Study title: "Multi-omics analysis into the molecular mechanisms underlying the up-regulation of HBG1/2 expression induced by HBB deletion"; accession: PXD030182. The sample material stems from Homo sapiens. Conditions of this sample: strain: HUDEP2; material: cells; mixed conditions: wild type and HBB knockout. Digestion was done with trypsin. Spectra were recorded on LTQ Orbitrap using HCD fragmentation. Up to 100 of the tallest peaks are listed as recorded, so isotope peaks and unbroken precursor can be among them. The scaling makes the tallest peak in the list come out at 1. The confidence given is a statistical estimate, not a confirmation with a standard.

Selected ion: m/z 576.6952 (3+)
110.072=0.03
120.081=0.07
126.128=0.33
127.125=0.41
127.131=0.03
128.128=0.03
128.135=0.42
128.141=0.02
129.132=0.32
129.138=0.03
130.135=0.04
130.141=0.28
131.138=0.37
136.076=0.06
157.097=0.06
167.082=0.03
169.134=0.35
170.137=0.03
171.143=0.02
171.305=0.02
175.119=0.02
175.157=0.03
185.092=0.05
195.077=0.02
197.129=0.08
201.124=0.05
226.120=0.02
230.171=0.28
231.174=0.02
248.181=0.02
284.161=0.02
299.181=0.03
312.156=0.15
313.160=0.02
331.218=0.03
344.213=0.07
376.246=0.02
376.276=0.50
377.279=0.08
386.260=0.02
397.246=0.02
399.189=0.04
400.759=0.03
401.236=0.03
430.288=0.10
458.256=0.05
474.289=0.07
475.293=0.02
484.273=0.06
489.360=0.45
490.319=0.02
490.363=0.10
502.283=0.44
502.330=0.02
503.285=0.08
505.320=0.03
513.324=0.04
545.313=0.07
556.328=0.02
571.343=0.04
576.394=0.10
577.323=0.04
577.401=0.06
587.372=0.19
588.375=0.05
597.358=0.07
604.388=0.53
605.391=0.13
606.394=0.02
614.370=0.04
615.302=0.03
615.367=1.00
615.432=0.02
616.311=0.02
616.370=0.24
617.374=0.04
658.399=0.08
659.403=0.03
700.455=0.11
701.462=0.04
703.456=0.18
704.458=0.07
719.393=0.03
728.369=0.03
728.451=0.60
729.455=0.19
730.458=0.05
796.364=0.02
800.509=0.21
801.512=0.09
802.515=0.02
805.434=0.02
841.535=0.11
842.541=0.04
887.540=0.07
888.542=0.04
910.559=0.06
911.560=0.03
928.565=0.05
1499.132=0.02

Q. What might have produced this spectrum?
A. [TMT6plex]-NGTLILSPVDIK[TMT6plex]
ID confidence: almost certain, 99%

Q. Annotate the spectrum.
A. 126.128 reporter ion; 127.125 reporter ion; 127.131 reporter ion; 128.128 reporter ion; 128.135 reporter ion; 128.141 reporter ion; 129.132 reporter ion; 129.138 reporter ion; 130.135 reporter ion; 130.141 reporter ion; 131.138 reporter ion; 157.097 SP-CO internal; 167.082 SP-H2O internal; 169.134 PV-CO internal; 170.137 PV-CO internal M+1; 185.092 SP internal; 197.129 PV internal; 201.124 LS internal; 230.171 whole tag; 231.174 whole tag M+1; 284.161 SPV internal; 312.156 PVD internal; 313.160 PVD internal M+1; 344.213 b1; 376.276 y1; 377.279 y1 M+1; 397.246 LSPV internal; 399.189 SPVD internal; 400.759 y5^2+; 401.236 b2; 474.289 a3; 475.293 a3 M+1; 484.273 b3-H2O; 489.360 y2; 490.363 y2 M+1; 502.283 b3; 503.285 b3 M+1; 587.372 a4; 588.375 a4 M+1; 597.358 b4-H2O; 604.388 y3; 605.391 y3 M+1; 606.394 y3 M+2; 615.367 b4; 616.370 b4 M+1; 617.374 b4 M+2; 700.455 a5; 701.462 a5 M+1; 703.456 y4; 704.458 y4 M+1; 728.451 b5; 729.455 b5 M+1; 730.458 b5 M+2; 800.509 y5; 801.512 y5 M+1; 802.515 y5 M+2; 841.535 b6; 842.541 b6 M+1; 887.540 y6; 888.542 y6 M+1; 910.559 b7-H2O; 911.560 b7-H2O M+1; 928.565 b7

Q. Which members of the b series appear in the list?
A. b1, b2, b3, b4, b5, b6 and b7.

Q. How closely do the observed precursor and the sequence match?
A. The calculated value is m/z 576.6939, and the resulting error is +2.3 ppm.

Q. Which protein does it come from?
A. 40S small subunit processome assembly factor 1 (FSAF1, Q8NDD1), residues 273 to 284.

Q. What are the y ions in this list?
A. y1, y2, y3, y4, y5 and y6.